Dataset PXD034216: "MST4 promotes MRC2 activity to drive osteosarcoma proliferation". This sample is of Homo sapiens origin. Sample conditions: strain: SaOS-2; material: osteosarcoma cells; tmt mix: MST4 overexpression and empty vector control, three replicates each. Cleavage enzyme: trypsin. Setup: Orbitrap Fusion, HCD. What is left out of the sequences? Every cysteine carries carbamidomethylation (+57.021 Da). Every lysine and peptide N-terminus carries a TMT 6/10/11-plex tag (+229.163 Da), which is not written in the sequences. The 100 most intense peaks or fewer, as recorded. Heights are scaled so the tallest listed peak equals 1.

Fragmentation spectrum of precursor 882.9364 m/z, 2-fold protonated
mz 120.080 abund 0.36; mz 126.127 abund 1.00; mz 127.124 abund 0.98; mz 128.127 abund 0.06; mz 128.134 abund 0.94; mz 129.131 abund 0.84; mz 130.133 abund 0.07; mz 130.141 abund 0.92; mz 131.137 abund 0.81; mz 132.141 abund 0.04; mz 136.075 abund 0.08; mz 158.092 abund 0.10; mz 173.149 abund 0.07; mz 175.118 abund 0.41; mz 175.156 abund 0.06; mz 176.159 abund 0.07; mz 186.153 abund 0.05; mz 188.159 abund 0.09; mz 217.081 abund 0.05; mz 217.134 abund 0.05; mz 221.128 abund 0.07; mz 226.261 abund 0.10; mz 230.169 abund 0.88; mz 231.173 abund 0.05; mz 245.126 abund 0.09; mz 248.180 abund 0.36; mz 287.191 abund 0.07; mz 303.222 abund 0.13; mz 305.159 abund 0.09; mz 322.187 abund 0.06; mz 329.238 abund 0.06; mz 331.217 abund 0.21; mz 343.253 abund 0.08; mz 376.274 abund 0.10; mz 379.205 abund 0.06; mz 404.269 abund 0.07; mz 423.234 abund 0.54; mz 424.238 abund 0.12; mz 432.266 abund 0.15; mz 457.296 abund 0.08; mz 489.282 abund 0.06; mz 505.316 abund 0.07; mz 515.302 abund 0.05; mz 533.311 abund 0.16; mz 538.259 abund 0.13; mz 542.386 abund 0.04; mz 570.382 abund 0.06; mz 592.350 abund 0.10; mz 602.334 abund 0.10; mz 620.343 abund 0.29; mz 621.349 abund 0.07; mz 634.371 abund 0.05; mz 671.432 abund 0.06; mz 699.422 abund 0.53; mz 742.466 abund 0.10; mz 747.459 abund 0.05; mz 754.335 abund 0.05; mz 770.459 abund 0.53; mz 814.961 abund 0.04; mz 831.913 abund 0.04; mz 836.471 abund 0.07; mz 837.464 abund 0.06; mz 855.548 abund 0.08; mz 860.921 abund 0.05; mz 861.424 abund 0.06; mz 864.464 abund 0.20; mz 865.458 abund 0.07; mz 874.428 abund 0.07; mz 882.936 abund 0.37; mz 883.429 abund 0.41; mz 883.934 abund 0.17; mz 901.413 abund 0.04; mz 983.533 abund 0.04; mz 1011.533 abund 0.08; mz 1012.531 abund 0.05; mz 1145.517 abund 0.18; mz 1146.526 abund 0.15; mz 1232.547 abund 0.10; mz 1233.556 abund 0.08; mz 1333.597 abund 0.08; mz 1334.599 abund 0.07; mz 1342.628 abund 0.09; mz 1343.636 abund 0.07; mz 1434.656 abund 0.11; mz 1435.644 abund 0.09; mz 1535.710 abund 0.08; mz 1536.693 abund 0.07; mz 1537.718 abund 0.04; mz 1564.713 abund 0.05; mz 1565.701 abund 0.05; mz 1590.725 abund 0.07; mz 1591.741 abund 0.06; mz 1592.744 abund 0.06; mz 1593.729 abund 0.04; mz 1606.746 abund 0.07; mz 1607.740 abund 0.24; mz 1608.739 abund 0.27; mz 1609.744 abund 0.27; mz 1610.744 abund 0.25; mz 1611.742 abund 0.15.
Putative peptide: TTTSPFFSEDTFR
Confidence in the match: 99%
Not ruled out: -
PTMs: only the fixed ones; Precursor mass error: +0.8 ppm; Intensity explained: 69%; Backbone bonds with an ion: 10 of 12; Protein match: Zinc finger protein 827 (ZNF827, Q17R98); Protein positions: 757-769; Protein's organism: Homo sapiens; Neutral mass: 1763.858 Da; Residues the ladder does not order: P5-F6, S8-E9
Marked peaks: 175.118 -> y1, 322.187 -> y2, 423.234 -> y3, 538.259 -> y4, 754.335 -> y6, 901.413 -> y7, 1145.517 -> y9, 1232.547 -> y10, 1333.597 -> y11, 1434.656 -> y12, 331.217 -> b1, 432.266 -> b2, 533.311 -> b3, 620.343 -> b4, 864.464 -> b6, 1011.533 -> b7, 1342.628 -> b10, 1590.725 -> b12, 158.092 -> y1-NH3, 305.159 -> y2-NH3, 515.302 -> b3-H2O, 602.334 -> b4-H2O, 303.222 -> a1, 404.269 -> a2, 505.316 -> a3, 592.350 -> a4, 836.471 -> a6, 983.533 -> a7, 874.428 -> precursor-NH3 2+, 882.936 -> precursor 2+, 217.081 -> int. SE, 217.134 -> int. PF-CO, 245.126 -> int. PF, 120.080 -> immonium F, 230.169 -> whole tag, 126.127 -> tag reporter, 127.124 -> tag reporter, 128.127 -> tag reporter, 128.134 -> tag reporter, 129.131 -> tag reporter, 130.133 -> tag reporter, 130.141 -> tag reporter, 131.137 -> tag reporter, 132.141 -> tag reporter 13C, 231.173 -> whole tag 13C, 424.238 -> y3 13C, 621.349 -> b4 13C, 1012.531 -> b7 13C, 1146.526 -> y9 13C, 1233.556 -> y10 13C, 1334.599 -> y11 13C, 1343.636 -> b10 13C, 1591.741 -> b12 13C, 1592.744 -> b12 13C2